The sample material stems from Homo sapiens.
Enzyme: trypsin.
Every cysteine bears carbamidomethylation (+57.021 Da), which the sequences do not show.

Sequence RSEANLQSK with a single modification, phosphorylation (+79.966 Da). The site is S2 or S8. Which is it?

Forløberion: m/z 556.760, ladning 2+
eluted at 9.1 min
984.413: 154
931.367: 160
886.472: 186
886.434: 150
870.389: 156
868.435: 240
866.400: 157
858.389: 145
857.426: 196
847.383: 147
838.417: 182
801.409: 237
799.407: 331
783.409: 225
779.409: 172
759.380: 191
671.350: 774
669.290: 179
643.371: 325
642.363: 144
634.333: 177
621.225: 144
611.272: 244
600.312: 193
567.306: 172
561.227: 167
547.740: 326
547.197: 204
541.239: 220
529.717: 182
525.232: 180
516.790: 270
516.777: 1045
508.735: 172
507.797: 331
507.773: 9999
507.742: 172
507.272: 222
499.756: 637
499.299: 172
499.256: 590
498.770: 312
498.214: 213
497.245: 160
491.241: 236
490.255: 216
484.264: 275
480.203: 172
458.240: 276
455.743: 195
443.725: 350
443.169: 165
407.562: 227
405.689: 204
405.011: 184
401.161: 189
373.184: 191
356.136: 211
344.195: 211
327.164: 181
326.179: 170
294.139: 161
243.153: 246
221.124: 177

S8 is the modified position, so the peptide reads RSEANLQS(ph)K. Compatible with b3 at 373.184, b6 at 671.350 and b7 at 799.407: S8. Not compatible: S2.

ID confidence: firm
Fragment matches:
669.290 y5
373.184 b3 +RSE
671.350 b6 +ANL
799.407 b7 +Q
344.195 y3-98
642.363 y6-98
541.239 b5-17
868.435 b8-98
507.773 parent-98(2+)